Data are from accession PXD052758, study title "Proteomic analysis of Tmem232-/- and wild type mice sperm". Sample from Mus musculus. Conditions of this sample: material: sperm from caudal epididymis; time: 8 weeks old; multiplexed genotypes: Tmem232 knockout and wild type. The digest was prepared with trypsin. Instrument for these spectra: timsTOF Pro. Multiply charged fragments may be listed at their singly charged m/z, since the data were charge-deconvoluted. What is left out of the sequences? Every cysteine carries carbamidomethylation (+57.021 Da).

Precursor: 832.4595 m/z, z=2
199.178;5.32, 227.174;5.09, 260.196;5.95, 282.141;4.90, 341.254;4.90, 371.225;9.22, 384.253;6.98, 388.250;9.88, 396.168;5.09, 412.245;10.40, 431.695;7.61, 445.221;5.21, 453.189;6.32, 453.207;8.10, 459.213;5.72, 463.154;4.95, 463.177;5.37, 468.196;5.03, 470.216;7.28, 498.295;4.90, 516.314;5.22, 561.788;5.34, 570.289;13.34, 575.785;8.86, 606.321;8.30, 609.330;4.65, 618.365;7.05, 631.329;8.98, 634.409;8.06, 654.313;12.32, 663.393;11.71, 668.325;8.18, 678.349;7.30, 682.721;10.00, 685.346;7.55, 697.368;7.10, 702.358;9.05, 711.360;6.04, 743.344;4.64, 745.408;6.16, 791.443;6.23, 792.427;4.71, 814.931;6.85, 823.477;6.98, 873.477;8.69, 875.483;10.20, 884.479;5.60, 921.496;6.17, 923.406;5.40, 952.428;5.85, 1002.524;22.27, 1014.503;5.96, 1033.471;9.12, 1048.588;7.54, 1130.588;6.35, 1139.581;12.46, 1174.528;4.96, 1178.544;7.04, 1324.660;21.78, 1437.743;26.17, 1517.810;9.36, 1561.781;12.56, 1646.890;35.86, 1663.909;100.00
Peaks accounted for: 260.196 y2, 388.250 y3, 516.314 y4, 745.408 y6, 873.477 y7, 1002.524 y8, 1139.581 y9, 570.289 y9^2, 1324.660 y11, 1437.743 y12, 227.174 b2, 791.443 b7, 1517.810 b13, 371.225 y3-NH3, 561.788 y9-NH3^2, 654.313 y11-NH3^2, 1130.588 b10-H2O, 199.178 a2, 1663.909 p
Best match: LLINAHEQQTQQLK
Confidence in the match: 99%
Chemical formula: C72H122N22O23
Calculated monoisotopic mass: 1662.9053 Da
Precursor error: -0.5 ppm
Explained intensity: 46%
Backbone bonds with an ion: 10 of 13
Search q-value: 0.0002
Protein: 1-phosphatidylinositol 4,5-bisphosphate phosphodiesterase (Plcb4, Q91UZ1)
Location: 1053-1066
Species: Mus musculus
Observed mass: 1662.904 Da
Stretches of unproven order: N4-A5, Q9-T10